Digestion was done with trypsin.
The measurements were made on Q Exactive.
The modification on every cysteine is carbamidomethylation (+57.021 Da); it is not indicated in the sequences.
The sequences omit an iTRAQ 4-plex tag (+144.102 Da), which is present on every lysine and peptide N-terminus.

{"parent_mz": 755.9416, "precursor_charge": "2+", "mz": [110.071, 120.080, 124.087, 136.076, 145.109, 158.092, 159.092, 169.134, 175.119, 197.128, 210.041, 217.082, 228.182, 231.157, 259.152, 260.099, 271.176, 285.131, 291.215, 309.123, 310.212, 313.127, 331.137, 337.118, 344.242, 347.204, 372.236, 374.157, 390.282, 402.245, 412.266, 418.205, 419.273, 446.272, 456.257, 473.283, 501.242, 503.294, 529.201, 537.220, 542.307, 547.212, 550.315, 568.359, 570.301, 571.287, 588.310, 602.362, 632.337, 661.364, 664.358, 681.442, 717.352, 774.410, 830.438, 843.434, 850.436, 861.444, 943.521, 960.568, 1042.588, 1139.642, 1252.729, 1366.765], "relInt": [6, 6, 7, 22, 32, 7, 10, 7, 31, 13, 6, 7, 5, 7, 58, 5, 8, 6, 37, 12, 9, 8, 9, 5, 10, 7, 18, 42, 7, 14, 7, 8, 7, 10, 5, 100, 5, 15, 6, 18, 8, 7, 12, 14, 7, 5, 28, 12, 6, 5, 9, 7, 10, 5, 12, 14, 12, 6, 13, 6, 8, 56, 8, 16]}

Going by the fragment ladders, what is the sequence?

A precursor at m/z 755.9416 with charge 2+ means a neutral mass of 1509.869 Da.

y series read C-terminus first; origin at water plus a proton (19.018):
y1 175.119: +156.101 = R
y ion 473.283: +298.164 = residues left unassigned
y ion 588.310: +115.027 = maybe D
y ion 717.352: +129.042 = E
y ion 830.438: +113.086 = L/I
y ion 943.521: +113.083 = L/I
y ion 1042.588: +99.067 = V
y ion 1139.642: +97.054 = P
y ion 1252.729: +113.087 = L/I
Final y -> MH+: 258.15 = N with the terminal +144.10

In the b series, reading runs from the N-terminus and begins at a proton (1.007):
b1 259.152: +258.145 = N with the terminal +144.10
b2 372.236: +113.084 = L/I
b4 568.359: +196.123 = possibly P + V (order not shown)
b5 681.442: +113.083 = L/I

Sequence with mass gaps: NLPVLLE{115.027}{298.164}R. I and L are not distinguished.

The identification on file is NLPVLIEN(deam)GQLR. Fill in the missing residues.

Gap 115.027 -> N(deam) (115.027)
Gap 298.164 -> GQL (298.164)
Whole peptide: calculated 1509.864 Da, measured 1509.869.

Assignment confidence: 99%
Marked peaks: [(145.109, "cleaved tag"), (158.092, "y(1)-NH3"), (169.134, "int(PV-CO)"), (175.119, "y(1)"), (197.128, "int(PV)"), (231.157, "a(1)"), (259.152, "b(1)"), (271.176, "y(2)-NH3"), (310.212, "int(LPV)"), (344.242, "a(2)"), (372.236, "b(2)"), (456.257, "y(4)-NH3"), (473.283, "y(4)"), (568.359, "b(4)"), (571.287, "y(5)-NH3"), (588.310, "y(5)"), (681.442, "b(5)"), (717.352, "y(6)"), (830.438, "y(7)"), (943.521, "y(8)"), (1042.588, "y(9)"), (1139.642, "y(10)"), (1252.729, "y(11)")]